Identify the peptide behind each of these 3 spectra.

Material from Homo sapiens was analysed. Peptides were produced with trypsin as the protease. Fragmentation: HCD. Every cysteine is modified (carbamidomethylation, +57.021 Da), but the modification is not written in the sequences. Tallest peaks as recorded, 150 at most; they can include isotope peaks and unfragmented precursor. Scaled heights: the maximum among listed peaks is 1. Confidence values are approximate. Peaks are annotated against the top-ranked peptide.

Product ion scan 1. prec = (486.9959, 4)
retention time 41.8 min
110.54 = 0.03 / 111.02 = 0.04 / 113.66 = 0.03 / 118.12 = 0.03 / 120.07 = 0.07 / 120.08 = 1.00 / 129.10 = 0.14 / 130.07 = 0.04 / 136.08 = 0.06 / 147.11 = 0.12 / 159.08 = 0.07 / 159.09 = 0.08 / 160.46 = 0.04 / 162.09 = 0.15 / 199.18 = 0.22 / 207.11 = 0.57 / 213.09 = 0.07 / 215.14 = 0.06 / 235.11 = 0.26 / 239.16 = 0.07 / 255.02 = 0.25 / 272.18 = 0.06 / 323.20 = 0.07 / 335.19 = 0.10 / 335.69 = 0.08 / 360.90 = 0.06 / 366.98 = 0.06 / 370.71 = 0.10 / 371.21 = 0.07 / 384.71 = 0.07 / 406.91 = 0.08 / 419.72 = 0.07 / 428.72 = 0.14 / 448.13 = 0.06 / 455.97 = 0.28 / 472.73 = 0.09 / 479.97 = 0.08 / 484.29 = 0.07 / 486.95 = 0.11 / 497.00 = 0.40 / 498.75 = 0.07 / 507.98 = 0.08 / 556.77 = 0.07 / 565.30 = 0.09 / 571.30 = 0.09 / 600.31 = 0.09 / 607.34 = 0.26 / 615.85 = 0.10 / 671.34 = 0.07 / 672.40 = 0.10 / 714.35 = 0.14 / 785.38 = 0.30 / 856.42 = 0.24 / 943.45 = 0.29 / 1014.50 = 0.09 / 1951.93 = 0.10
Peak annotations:
120.08: immonium F
207.11: a2
785.38: y7
943.45: y9
235.11: b2
856.42: y8
428.72: y8++
714.35: y6
129.10: y1-H2O
147.11: y1
1014.50: y10
159.09: immonium W
159.08: internal-AS
484.29: y4
498.75: y10-H2O++
371.21: internal-WLA
213.09: internal-PD
Suggested sequence: FSPDGKWLASAADDHTVK
Certainty: high
Alternatives: n/a
Calculated monoisotopic mass: 1943.9377 Da | Precursor error: +8.6 ppm | Protein: Katanin p80 WD40 repeat-containing subunit B1 (KATNB1, Q9BVA0) | Position in protein: 155-172 | Measured neutral mass: 1943.954 Da

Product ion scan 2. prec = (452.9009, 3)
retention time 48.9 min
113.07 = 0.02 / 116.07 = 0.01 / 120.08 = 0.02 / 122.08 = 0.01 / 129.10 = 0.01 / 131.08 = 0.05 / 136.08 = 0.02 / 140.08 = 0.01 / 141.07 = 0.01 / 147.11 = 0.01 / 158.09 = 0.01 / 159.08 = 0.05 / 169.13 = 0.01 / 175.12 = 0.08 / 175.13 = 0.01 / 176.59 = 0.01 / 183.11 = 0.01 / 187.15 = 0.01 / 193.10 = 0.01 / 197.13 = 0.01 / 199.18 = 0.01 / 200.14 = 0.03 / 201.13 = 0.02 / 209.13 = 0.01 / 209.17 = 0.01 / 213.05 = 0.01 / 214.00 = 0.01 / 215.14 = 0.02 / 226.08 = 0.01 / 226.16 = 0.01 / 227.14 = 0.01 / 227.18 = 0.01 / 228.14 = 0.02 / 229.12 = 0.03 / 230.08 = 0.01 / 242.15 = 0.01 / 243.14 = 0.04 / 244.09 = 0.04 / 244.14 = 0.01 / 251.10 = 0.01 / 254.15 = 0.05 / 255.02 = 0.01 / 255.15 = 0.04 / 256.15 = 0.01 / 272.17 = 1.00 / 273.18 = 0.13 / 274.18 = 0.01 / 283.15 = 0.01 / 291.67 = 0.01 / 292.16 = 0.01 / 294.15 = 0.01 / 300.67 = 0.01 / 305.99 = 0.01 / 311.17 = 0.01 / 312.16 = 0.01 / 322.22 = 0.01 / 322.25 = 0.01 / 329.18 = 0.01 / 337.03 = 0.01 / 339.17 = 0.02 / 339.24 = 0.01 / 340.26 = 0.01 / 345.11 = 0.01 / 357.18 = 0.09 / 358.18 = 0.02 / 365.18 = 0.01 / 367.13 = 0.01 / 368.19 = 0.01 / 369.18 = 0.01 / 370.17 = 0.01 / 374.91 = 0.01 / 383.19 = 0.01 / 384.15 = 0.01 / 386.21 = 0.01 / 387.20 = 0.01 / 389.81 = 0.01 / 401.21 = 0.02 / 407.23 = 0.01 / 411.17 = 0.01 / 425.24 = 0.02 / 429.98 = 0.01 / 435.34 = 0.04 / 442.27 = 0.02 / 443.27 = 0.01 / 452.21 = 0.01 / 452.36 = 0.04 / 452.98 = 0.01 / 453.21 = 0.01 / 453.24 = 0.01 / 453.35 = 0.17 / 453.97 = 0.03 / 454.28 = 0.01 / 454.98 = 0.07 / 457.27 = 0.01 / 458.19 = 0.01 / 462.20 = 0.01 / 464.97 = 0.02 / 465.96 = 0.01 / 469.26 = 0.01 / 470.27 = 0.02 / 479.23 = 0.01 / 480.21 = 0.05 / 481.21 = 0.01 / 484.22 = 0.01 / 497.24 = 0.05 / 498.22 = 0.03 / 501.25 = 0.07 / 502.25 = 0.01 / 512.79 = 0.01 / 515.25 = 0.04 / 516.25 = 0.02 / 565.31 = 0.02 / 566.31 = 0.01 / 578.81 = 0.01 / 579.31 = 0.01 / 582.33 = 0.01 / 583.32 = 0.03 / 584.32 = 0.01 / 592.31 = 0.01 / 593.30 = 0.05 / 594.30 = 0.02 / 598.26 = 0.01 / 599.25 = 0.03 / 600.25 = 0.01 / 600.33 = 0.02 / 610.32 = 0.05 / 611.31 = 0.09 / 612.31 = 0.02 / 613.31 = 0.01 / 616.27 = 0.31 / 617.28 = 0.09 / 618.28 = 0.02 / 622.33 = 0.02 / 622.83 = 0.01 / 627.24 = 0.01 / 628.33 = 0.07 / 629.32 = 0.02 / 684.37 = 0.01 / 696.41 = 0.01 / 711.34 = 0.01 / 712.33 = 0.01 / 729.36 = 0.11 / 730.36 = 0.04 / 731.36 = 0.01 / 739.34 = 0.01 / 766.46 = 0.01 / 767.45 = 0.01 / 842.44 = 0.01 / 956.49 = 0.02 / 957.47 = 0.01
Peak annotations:
272.17: y2
616.27: y5
273.18: y2 iso1
729.36: y6
617.28: y5 iso1
611.31: b6-NH3
357.18: internal-IEN
175.12: y1
628.33: b6
501.25: y4
610.32: b6-H2O
254.15: b3-H2O
497.24: b5-H2O
131.08: a2
159.08: b2
515.25: b5
243.14: internal-IE
244.09: internal-EN
255.15: y2-NH3
730.36: y6 iso1
200.14: internal-NI-CO
498.22: b5-NH3
599.25: y5-NH3
229.12: internal-LD
215.14: internal-TI
612.31: b6-NH3 iso1
228.14: internal-NI
956.49: y8
401.21: b4
358.18: internal-IEN iso1
339.17: internal-IEN-H2O
618.28: y5 iso2
516.25: b5 iso1
201.13: internal-LD-CO
598.26: y5-H2O
230.08: internal-DN
383.19: b4-H2O
345.11: internal-DND
226.08: internal-EN-H2O
458.19: internal-LDND
274.18: y2 iso2
842.44: y7
502.25: y4 iso1
387.20: y3
711.34: y6-H2O
712.33: y6-NH3
187.15: internal-TI-CO
613.31: b6-NH3 iso2
199.18: internal-IL-CO
600.25: y5-NH3 iso1
484.22: y4-NH3
227.18: internal-IL
365.18: y6++
370.17: y3-NH3
158.09: y1-NH3
244.14: internal-IE iso1
141.07: b2-H2O
197.13: internal-TI-H2O
Suggested sequence: GTIENILDNDPR
Certainty: very high
Alternatives: n/a
Calculated monoisotopic mass: 1355.6681 Da | Precursor error: +9.4 ppm | Protein: M-phase inducer phosphatase 1 (CDC25A, P30304) | Position in protein: 324-335 | Measured neutral mass: 1355.681 Da

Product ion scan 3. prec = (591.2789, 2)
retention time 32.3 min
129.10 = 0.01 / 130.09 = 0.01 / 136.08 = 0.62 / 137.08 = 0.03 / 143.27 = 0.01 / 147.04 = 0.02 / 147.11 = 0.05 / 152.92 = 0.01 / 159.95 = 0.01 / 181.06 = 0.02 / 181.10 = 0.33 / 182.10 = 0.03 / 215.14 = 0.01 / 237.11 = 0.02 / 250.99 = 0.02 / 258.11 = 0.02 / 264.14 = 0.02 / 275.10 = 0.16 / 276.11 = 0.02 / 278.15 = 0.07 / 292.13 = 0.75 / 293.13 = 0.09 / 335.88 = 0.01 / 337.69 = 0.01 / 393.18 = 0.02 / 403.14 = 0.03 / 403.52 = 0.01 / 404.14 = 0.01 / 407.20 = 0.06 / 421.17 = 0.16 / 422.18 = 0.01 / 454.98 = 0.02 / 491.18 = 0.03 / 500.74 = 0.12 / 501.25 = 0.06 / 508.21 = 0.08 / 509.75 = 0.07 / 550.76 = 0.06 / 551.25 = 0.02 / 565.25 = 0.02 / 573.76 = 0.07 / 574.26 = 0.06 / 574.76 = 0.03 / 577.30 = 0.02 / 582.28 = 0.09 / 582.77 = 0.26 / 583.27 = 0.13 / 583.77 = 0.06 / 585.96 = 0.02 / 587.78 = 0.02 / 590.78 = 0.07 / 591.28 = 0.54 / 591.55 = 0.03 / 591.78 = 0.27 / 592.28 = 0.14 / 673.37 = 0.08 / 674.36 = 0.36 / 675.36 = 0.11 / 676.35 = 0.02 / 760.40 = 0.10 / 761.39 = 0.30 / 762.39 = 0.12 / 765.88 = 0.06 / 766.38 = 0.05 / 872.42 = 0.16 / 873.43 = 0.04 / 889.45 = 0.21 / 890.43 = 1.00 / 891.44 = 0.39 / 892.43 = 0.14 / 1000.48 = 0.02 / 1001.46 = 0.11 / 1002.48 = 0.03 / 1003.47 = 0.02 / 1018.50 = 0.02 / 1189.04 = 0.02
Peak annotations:
890.43: y8
292.13: b2
136.08: immonium Y
591.28: parent++
891.44: y8 iso1
674.36: y6
761.39: y7
591.78: parent++ iso1
582.77: parent-NH3++
872.42: y8-H2O
275.10: b2-NH3
421.17: b3
762.39: y7 iso1
500.74: y9-H2O++
675.36: y6 iso1
1001.46: y9-NH3
582.28: parent-H2O++
293.13: b2 iso1
508.21: b4
278.15: y2
509.75: y9++
501.25: y9-H2O++ iso1
407.20: y3
147.11: y1
491.18: b4-NH3
137.08: immonium Y iso1
276.11: b2-NH3 iso1
264.14: a2
577.30: y5
1000.48: y9-H2O
258.11: internal-QE
422.18: b3 iso1
337.69: y6++
130.09: y1-NH3
129.10: y1-H2O
Suggested sequence: YQESPGIQ[Deamidated]MK
Certainty: very high
Alternatives: n/a
Calculated monoisotopic mass: 1180.5434 Da | Precursor error: -0.2 ppm | Protein: Probable ATP-dependent RNA helicase DDX20 (DDX20, Q9UHI6) | Position in protein: 711-720 | Measured neutral mass: 1180.543 Da